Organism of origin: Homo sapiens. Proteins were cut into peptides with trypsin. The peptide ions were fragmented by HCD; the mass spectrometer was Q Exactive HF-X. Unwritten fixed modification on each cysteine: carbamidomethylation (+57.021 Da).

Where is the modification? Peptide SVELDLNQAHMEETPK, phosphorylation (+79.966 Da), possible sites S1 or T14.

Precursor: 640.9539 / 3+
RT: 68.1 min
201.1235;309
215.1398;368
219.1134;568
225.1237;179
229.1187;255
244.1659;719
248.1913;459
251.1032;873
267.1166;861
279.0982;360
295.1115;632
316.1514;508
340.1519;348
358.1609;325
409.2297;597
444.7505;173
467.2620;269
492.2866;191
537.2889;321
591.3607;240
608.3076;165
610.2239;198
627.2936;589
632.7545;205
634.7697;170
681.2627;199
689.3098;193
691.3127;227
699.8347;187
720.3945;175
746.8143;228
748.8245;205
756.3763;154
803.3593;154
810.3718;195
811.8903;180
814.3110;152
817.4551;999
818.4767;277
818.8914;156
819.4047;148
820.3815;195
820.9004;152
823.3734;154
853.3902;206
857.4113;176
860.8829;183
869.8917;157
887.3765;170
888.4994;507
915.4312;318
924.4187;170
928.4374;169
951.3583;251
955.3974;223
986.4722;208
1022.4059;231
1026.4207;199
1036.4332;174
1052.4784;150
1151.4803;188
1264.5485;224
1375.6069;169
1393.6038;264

The assignment to T14 agrees with b3 at 316.1514, y7 at 951.3583 and y8 at 1022.4059, while the assignment to S1 does not. The modification is located at T14, i.e. SVELDLNQAHMEET[Phospho]PK.

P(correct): 99%
Assignments:
ion	m/z
y2 +PK	244.17
y6	814.31
y7 +H	951.36
y8 +A	1022.41
y10^2 +NQ	632.75
y11^2 +L	689.31
y12^2 +D	746.81
y13^2 +L	803.36
b3 +SVE	316.15
b13^2	748.82
y7-H3PO4	853.39
y8-H3PO4	924.42
y9-H3PO4	1052.48
y14-H3PO4^2	818.89